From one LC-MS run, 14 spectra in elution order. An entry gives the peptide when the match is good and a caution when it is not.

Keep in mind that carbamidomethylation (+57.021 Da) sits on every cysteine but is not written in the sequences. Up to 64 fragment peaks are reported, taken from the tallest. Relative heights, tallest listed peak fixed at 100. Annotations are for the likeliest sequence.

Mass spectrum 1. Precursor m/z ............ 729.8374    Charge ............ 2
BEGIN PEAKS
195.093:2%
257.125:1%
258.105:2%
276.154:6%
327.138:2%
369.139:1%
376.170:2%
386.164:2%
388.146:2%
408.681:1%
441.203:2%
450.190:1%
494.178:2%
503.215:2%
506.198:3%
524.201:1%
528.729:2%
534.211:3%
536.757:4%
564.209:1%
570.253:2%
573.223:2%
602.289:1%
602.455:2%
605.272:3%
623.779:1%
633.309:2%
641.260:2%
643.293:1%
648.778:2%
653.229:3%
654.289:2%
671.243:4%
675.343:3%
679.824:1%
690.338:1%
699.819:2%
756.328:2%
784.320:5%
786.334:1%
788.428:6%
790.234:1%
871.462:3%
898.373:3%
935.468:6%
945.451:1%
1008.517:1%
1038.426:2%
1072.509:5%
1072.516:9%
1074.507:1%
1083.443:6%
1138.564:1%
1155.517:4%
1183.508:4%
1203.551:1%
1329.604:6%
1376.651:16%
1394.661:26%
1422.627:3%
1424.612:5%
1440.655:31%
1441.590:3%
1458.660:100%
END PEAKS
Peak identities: 258.105 b2, 276.154 y2, 369.139 b3-H2O, 506.198 b4-H2O, 524.201 b4, 534.211 b8-NH3²⁺, 536.757 y8²⁺, 653.229 b5-H2O, 671.243 b5, 675.343 y5, 756.328 a6, 784.320 b6, 788.428 y6, 871.462 y7-CH4SO, 898.373 b7, 935.468 y7, 1008.517 y8-CH4SO, 1072.516 y8, 1155.517 a9, 1183.508 b9, 1329.604 y10, 1458.660 prec
Matches:
  EQEHM(ox)INWVEK 99%
Bonds covered: 8 of 10
Protein match: ATP synthase peripheral stalk subunit b, mitochondrial (ATP5PB, P13619)
Residues the ladder does not order: W8-V9, E10-K11

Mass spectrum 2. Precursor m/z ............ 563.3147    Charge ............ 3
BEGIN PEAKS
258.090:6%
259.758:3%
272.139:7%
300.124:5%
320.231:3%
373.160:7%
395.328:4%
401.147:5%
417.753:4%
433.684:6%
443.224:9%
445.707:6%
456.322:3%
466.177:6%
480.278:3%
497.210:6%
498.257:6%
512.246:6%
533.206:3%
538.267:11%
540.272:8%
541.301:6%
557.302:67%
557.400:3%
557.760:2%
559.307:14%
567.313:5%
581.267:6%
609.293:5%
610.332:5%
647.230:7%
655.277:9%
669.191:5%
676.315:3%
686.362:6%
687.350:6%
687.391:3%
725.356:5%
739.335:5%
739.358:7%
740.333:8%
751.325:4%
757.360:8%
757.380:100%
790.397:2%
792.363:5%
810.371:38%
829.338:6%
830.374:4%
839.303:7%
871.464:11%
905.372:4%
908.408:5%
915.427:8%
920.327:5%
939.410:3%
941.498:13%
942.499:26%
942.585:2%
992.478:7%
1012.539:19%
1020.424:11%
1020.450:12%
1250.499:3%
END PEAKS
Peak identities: -
Matches: not identified

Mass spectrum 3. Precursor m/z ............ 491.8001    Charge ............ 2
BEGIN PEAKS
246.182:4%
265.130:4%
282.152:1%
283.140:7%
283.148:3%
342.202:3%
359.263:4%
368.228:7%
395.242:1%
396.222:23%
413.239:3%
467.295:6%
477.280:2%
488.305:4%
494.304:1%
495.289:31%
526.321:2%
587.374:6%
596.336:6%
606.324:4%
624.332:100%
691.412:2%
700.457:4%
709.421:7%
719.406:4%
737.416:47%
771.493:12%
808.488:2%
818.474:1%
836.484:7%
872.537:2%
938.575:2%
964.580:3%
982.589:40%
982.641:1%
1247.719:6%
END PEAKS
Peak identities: -
Matches: no confident match

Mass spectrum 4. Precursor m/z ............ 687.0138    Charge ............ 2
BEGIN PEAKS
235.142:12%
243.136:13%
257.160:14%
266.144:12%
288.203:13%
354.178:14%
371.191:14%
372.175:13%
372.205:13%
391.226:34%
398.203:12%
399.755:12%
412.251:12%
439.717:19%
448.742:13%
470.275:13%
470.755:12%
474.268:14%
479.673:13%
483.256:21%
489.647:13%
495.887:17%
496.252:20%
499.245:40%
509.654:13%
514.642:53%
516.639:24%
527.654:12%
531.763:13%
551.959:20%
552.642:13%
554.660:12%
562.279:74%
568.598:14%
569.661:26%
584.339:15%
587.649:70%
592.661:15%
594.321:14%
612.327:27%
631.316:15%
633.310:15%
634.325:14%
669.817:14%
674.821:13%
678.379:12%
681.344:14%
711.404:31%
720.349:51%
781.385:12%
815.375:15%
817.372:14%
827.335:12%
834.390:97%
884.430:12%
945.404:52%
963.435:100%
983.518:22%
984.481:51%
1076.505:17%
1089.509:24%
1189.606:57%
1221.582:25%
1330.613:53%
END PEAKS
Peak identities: -
Matches: unidentified

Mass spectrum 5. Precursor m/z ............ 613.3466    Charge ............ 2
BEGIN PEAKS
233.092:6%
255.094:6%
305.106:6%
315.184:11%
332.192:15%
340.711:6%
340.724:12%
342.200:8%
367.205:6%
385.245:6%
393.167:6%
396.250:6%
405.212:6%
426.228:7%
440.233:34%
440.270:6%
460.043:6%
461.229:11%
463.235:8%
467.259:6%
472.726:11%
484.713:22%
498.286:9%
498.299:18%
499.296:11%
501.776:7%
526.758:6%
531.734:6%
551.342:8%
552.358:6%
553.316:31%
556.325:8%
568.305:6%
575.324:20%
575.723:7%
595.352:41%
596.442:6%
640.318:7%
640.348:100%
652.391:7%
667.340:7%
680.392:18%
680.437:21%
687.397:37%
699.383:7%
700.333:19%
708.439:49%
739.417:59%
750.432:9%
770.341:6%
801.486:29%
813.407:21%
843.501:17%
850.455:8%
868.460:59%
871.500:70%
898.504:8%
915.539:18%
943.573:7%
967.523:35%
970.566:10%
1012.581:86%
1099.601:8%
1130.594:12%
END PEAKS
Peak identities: -
Matches: no peptide assigned

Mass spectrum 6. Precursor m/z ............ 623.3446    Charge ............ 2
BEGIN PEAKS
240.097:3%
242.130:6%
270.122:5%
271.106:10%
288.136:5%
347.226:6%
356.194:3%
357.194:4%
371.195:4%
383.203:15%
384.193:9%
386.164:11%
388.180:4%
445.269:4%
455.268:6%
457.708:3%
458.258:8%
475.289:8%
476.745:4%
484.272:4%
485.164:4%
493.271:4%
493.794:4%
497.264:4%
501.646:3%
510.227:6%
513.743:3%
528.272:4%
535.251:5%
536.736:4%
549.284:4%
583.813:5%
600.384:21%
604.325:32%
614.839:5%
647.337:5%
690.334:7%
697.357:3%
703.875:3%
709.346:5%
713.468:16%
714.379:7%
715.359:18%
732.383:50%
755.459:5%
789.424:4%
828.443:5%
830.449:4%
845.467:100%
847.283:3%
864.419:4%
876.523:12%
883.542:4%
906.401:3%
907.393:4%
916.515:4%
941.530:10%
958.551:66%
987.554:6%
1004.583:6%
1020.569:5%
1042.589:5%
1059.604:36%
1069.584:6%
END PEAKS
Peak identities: 270.122 b2-H2O, 288.136 b2, 383.203 b3-H2O, 614.839 prec-NH3²⁺, 714.379 y6-H2O, 828.443 y7-NH3, 845.467 y7, 941.530 y8-NH3, 958.551 y8, 1042.589 y9-NH3, 1059.604 y9
Matches:
  WTLLQERATK 60%
Apparently also in the isolation window: LEQYLLAIQR, charge 2, m/z 623.86; its peaks: 371.195 b3, 600.384 y5, 647.337 b5, 713.468 y6, 1004.583 y8

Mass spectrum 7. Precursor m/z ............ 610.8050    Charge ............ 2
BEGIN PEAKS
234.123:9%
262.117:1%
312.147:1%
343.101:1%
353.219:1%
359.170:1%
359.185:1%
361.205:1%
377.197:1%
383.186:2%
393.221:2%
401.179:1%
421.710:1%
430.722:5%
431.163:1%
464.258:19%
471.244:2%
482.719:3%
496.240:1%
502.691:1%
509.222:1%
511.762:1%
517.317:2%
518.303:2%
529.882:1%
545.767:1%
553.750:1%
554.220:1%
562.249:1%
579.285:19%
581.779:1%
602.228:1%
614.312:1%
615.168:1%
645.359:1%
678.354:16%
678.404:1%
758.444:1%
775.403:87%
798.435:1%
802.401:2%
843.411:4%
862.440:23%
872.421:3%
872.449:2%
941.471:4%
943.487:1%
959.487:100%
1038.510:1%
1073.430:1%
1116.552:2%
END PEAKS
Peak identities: -
Matches: unassigned

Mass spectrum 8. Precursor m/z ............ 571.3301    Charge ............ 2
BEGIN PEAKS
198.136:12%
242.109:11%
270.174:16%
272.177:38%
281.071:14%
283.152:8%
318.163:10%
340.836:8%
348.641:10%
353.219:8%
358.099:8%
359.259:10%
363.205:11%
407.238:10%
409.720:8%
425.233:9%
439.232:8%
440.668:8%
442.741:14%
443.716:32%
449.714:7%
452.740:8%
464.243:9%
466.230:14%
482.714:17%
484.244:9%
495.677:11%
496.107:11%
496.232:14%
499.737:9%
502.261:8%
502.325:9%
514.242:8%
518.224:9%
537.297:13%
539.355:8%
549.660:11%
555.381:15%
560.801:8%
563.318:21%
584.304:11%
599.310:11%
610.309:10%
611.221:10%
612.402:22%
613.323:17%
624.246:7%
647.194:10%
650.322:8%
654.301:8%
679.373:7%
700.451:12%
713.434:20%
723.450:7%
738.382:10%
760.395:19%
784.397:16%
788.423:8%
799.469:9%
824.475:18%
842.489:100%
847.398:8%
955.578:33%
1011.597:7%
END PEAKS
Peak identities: 359.259 y3, 555.381 y5, 612.402 y6, 824.475 y8-H2O, 842.489 y8, 955.578 y9
Matches:
  WLETGPVVLK 99%
Bonds covered: 5 of 9
Protein match: Inactive tyrosine-protein kinase 7 (PTK7, A0AAA9SE56)
Residues the ladder does not order: E3-T4, P6-V7, V8-K10

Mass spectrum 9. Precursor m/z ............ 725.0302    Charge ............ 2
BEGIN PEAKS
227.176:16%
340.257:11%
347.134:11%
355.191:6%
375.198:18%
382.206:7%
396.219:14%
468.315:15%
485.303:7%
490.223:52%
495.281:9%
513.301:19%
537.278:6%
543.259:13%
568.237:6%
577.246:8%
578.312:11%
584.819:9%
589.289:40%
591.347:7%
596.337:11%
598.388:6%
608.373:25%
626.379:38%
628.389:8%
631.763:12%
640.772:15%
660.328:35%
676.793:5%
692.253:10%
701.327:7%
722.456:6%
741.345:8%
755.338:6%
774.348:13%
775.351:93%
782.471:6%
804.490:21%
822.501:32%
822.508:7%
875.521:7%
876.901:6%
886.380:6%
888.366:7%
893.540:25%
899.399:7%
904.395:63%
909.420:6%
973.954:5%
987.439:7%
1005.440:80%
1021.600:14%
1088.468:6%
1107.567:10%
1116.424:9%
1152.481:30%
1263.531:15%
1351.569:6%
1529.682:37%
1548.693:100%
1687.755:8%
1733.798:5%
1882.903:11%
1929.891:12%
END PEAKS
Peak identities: -
Matches: unknown

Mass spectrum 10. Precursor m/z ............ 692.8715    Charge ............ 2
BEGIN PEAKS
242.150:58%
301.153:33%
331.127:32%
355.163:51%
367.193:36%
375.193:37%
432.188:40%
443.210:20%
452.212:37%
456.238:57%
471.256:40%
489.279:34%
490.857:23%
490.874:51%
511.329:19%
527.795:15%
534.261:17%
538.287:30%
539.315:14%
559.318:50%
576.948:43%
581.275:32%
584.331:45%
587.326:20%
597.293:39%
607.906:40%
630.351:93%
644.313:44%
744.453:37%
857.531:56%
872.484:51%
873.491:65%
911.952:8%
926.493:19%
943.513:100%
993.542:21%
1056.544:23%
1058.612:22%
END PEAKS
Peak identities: 301.153 a3, 375.193 y3, 471.256 y4-NH3, 559.318 y5, 584.331 y11-NH3²⁺, 630.351 y6, 872.484 y8, 926.493 y9-NH3, 943.513 y9, 993.542 b10-NH3
Matches:
  AEQLAELAALEAR 90%
Bonds covered: 5 of 12
Protein match: Hexosyltransferase (B3GNT6, F1MGN7)
Residues the ladder does not order: A1-L4, E6-L7, A9-L10, E11-R13

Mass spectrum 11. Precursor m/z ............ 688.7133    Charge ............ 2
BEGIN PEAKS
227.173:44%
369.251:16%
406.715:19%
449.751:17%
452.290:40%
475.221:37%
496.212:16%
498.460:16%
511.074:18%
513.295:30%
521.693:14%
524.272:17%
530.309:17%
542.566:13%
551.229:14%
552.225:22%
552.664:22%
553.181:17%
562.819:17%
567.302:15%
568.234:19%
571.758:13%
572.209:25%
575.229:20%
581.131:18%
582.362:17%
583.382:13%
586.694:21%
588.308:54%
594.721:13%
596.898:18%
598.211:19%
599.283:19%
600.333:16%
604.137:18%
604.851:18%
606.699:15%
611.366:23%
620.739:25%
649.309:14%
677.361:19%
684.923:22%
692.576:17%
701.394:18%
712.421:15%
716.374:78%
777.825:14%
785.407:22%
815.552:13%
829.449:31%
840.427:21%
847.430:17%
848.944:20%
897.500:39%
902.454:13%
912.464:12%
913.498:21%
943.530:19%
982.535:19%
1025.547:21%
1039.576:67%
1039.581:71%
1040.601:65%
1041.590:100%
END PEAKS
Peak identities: -
Matches: unidentified
A peptide near this m/z would explain some peaks: IIAATIENAQPILQIDNAR, charge 3, m/z 688.71; its peaks: 227.173 b2, 369.251 b4, 583.382 b6, 588.308 y5, 712.421 b7, 829.449 y7, 897.500 b9

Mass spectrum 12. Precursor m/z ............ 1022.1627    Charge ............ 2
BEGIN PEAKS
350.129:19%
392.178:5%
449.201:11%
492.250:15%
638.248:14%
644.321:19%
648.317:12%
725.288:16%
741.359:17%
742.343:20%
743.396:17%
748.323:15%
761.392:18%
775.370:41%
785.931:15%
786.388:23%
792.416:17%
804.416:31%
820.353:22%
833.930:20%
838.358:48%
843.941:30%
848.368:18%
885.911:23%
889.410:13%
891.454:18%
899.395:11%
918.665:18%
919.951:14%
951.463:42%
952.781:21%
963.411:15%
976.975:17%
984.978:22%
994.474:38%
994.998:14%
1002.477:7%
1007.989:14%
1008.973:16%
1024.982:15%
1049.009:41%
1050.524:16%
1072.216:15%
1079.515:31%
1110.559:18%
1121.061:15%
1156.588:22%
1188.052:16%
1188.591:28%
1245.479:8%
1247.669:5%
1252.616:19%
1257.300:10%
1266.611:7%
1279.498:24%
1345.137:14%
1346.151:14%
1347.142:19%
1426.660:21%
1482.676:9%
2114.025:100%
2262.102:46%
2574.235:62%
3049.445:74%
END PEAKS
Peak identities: -
Matches: none found

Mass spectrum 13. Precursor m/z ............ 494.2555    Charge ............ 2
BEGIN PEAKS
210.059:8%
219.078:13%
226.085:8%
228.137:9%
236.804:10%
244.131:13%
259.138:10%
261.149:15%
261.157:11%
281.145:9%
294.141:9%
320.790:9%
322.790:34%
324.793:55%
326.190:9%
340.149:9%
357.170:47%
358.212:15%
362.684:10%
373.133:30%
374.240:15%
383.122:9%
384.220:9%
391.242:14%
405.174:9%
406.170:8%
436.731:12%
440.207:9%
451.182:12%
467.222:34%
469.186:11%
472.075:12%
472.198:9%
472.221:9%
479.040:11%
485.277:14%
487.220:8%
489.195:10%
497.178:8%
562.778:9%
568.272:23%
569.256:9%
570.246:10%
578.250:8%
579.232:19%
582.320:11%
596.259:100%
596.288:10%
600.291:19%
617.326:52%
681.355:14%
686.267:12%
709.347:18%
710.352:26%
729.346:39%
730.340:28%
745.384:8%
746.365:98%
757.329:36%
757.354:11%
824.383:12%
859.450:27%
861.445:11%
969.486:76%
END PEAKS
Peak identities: -
Matches: no peptide assigned

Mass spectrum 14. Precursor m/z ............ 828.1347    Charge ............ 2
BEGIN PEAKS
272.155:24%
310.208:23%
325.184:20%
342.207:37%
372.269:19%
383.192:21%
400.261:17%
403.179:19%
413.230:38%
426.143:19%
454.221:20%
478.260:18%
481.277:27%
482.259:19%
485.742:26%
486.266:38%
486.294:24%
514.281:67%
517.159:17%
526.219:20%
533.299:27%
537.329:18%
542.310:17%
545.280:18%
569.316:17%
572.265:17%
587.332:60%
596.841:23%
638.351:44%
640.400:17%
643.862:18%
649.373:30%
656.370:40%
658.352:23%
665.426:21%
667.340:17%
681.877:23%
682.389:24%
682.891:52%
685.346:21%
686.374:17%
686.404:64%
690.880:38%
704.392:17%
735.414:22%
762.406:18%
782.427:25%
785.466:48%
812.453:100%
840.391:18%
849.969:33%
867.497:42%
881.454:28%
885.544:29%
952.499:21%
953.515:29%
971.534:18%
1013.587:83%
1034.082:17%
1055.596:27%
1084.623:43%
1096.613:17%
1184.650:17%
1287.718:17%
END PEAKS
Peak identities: -
Matches: none found

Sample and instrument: Derived from Bos taurus. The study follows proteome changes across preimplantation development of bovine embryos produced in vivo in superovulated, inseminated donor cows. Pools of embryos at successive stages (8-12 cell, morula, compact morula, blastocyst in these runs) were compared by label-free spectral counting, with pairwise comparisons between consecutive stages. Enzyme: trypsin. Measured on timsTOF Pro.